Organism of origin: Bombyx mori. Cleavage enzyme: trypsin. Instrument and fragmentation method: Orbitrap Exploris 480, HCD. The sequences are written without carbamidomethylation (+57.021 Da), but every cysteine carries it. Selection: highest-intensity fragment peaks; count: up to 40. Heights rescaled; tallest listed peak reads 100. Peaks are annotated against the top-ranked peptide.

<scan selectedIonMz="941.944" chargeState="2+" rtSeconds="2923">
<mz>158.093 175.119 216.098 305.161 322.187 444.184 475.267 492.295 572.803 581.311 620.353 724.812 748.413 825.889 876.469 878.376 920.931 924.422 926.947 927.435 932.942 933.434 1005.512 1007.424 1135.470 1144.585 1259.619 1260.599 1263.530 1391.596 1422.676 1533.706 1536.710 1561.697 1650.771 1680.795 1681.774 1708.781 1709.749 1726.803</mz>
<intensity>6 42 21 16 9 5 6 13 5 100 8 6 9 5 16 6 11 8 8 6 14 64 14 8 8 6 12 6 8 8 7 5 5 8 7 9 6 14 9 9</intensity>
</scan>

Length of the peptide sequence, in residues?
Residues: 15.

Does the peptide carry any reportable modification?
No modifications to list.

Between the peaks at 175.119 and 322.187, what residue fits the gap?
Between the peaks lies a gap of 147.068, matching phenylalanine (F), for which the residue mass is 147.068.

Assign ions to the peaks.
158.093 [y1-NH3] | 175.119 [y1] | 216.098 [b2] | 305.161 [y2-NH3] | 322.187 [y2] | 444.184 [b4] | 475.267 [y4-NH3] | 492.295 [y4] | 572.803 [y9-NH3²⁺] | 581.311 [y9²⁺] | 620.353 [y5] | 724.812 [b12²⁺] | 748.413 [y6] | 825.889 [y13-NH3²⁺] | 876.469 [y7] | 878.376 [b7] | 932.942 [precursor-H2O²⁺] | 933.434 [precursor-NH3²⁺] | 1005.512 [y8] | 1007.424 [b8] | 1135.470 [b9] | 1144.585 [y9-NH3] | 1259.619 [y10-NH3] | 1263.530 [b10] | 1391.596 [b11] | 1422.676 [y11-NH3] | 1533.706 [a13] | 1536.710 [y12-NH3] | 1561.697 [b13] | 1650.771 [y13-NH3] | 1708.781 [b14]

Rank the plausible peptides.
SQNNYDREQQQGLFR
Probability: 0.99

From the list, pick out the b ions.
b2, b4, b7, b8, b9, b10, b11, b12, b13 and b14.

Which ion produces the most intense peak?
The annotation at m/z 581.311 is y9²⁺, which stands for the last 9 residues (REQQQGLFR), charge 2+.

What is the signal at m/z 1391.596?
The identity of the m/z 1391.596 peak is b11: the first 11 residues (SQNNYDREQQQ), charge 1+.